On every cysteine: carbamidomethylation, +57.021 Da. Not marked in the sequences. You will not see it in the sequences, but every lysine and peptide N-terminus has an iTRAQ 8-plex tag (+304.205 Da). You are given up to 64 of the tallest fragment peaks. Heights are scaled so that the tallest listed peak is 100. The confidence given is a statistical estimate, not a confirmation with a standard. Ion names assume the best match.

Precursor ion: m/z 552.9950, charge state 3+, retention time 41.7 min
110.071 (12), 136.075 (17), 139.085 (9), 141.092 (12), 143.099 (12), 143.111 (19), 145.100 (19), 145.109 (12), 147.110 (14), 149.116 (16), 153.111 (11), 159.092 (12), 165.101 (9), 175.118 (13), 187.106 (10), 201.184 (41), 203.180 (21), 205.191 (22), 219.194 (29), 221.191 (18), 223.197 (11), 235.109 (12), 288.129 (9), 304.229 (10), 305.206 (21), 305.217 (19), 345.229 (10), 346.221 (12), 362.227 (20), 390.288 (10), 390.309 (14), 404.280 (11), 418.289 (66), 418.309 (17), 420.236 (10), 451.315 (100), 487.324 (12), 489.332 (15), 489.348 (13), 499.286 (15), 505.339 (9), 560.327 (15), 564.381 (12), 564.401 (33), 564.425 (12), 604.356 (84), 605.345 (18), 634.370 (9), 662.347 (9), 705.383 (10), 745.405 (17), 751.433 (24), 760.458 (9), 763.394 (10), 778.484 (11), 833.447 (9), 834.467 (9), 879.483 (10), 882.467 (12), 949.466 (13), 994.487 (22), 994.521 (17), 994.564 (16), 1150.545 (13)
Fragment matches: 451.315 is y1 +K, 564.401 is y2 +L, 778.484 is y4 +DV, 418.289 is b1 +I, 489.332 is b2 +A, 604.356 is b3 +D, 751.433 is b4 +F, 879.483 is b5 +Q, 994.521 is b6 +D
Candidate sequences:
1. IADFQDVLK | 99%
Theoretical neutral mass: 1655.9708 Da; Intensity explained: 32%; Protein: Rab-GAP TBC domain-containing protein (TBC1D13, A0ABI8AHB0); Taxon: Felis catus; Neutral mass: 1655.963 Da; Order not fixed by the main ion series: none

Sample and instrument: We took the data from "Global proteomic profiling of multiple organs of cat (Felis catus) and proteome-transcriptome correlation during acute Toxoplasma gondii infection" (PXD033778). organism=Felis catus. Recorded for this sample: time: 7 days post-infection. For digestion, trypsin was used. The data come from TripleTOF 5600.